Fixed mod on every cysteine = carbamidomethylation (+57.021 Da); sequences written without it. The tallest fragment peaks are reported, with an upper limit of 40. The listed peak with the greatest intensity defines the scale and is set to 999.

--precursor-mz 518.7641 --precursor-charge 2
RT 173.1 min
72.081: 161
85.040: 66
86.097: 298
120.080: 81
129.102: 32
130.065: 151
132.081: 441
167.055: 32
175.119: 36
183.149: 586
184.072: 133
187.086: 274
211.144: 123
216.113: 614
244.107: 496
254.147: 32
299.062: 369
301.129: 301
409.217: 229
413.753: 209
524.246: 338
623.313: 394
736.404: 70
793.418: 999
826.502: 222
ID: GWGLVDSFR (confidence 0.99)
Mods: none
Elemental formula: C48H69N13O13
Calculated mass: 1035.5138 Da
Share of listed intensity explained: 60%
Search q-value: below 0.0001
Order taken from the database: G1-W2, S7-F8
Ion assignments: y1 +R at 175.12, y3 +SF at 409.22, y4 +D at 524.25, y5 +V at 623.31, y6 +L at 736.40, y7 +G at 793.42, b2 +GW at 244.11, b3 +G at 301.13, a2 at 216.11, imm. V at 72.08, imm. L/I at 86.10, imm. F at 120.08

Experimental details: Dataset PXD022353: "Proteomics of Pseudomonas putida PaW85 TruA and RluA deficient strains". Sample: Pseudomonas putida KT2440. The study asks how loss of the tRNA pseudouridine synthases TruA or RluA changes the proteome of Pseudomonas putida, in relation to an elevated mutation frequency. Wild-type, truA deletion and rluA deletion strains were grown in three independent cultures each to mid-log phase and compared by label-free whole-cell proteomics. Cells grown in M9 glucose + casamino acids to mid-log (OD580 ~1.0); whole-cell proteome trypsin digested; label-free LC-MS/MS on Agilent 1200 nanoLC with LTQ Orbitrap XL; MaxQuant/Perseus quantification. Proteolysis was carried out with trypsin. Source instrument: LTQ Orbitrap XL.